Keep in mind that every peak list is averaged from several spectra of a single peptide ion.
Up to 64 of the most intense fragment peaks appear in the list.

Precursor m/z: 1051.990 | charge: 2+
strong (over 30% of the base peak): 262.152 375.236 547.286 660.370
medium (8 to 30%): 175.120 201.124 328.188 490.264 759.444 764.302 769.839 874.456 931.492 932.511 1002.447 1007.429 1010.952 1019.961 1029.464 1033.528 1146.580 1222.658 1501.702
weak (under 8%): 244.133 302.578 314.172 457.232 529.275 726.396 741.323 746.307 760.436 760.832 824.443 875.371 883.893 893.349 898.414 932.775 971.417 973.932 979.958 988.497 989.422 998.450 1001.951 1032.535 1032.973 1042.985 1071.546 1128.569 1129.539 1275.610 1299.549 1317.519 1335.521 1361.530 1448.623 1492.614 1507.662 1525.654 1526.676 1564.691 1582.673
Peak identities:
y1	175.120
y2	262.152
y3	375.236
y4	490.264
y5	547.286
y6	660.370
y7	759.444
y9	931.492
y10	1032.535
y11	1146.580
b3	328.188
b4	457.232
y5-H2O	529.275
y11-H2O	1128.569
a2	201.124
precursor-H2O(2+)	1042.985
y7 isotope	760.436
y9 isotope	932.511
Match: VEVETPE(+43.99)ENTGDVIGDLSR
Confidence in the match: 0.75
Other possibilities: VEVE(+43.99)TPEENTGDVIGDLSR, 0.15; VEVETPEE(+43.99)NTGDVIGDLSR, 0.05

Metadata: The material is from Escherichia coli. The method of fragmentation was HCD.